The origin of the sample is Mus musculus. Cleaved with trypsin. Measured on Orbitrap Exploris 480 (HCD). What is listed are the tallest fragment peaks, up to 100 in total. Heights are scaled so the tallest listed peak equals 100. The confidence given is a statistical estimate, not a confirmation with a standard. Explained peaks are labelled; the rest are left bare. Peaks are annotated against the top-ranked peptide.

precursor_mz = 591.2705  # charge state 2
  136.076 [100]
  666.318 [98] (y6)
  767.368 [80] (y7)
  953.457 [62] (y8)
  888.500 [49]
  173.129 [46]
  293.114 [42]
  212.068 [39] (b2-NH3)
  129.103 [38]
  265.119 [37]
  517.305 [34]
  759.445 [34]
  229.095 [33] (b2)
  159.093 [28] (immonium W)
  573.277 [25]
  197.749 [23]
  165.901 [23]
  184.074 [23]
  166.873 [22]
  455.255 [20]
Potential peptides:
1. NNWTGEFSAR (90%)
Chemical formula: C51H72N16O17; Calculated mass: 1180.5261 Da; Precursor error: +0.3 ppm; Bonds covered: 3 of 9; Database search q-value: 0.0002; Protein match: BRISC and BRCA1-A complex member 2 (Babam2, Q8K3W0); Protein positions: 163-172; Organism: Mus musculus; Observed mass: 1180.526 Da